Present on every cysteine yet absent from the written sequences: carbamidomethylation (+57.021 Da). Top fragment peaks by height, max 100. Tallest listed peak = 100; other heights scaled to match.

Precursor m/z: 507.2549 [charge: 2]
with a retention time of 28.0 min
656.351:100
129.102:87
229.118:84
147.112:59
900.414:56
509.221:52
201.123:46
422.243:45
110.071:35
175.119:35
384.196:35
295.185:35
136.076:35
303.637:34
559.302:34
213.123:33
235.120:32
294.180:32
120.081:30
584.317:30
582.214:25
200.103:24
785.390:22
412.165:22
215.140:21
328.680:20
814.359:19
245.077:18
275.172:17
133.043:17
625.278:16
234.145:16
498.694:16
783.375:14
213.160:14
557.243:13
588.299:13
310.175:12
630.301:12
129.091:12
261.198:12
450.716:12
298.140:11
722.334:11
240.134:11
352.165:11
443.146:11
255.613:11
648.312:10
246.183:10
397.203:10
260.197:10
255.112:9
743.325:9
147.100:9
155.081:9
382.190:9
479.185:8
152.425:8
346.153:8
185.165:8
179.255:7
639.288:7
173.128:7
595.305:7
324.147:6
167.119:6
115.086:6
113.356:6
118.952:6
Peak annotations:
y1 +K 147.112
y3 +GA 275.172
y4 +F 422.243
y5 +H 559.302
y6 +P 656.351
y6++ 328.680
y7 +E 785.390
y8 +D 900.414
y8++ 450.716
b2 +LD 229.118
y1-H2O 129.102
y7-H2O++ 384.196
a2 201.123
int. PHF 382.190
imm H 110.071
imm F 120.081
Call: LDEPHFGAK
Match confidence: high
PTMs: none
Precursor mass error: -2.5 ppm
Matched intensity: 45%
Bond coverage: 7 of 8
From protein: Protein phosphatase 1L (PPM1L, Q5SGD2)
Species: Homo sapiens
Order not fixed by the main ion series: G7-A8

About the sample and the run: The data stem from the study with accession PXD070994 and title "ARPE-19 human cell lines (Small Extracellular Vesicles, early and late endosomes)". Sample source (organism): Homo sapiens. Conditions of this sample: strain: ARPE-19; material: late endosomes; genotype: wild type. The digest was prepared with trypsin. Spectra were acquired on Q Exactive HF.